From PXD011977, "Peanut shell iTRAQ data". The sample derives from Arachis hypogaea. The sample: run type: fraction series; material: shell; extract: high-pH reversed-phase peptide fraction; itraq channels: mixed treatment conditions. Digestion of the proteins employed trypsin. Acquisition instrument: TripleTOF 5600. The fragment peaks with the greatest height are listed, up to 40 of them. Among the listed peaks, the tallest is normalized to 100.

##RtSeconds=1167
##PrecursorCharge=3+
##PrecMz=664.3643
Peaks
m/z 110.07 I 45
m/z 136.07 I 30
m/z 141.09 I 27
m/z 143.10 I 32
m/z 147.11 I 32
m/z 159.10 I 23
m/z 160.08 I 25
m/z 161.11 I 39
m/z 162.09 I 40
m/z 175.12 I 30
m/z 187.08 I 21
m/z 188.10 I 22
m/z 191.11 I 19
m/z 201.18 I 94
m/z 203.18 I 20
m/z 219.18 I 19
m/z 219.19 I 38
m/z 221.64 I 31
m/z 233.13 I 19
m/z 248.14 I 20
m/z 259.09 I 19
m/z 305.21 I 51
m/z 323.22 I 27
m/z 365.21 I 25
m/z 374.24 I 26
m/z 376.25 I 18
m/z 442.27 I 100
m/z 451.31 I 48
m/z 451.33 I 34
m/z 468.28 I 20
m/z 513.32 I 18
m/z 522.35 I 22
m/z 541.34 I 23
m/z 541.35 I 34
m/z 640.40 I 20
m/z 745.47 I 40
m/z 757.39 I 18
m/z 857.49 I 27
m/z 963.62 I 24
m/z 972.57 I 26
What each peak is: 442.27: b1; 305.21: intact tag; 221.64: b1(2+); 175.12: y1; 972.57: b6; 541.34: b2; 640.40: b3
Likeliest peptide: (+304.21)-HVVFGQVVEGM(+15.99)DVVR
Posterior probability: 0.90
Mods: an iTRAQ 8-plex tag on the N-terminus and oxidation on M11; Formula: C81[13C]7H143N24[15N]O25S; Calculated monoisotopic mass: 1990.0613 Da; Backbone bonds with an ion: 5 of 14; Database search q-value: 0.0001; Protein match: Peptidyl-prolyl cis-trans isomerase (Ahy_A09g041385, A0A445BCL3); Protein's organism: Arachis hypogaea; Neutral mass: 1990.071 Da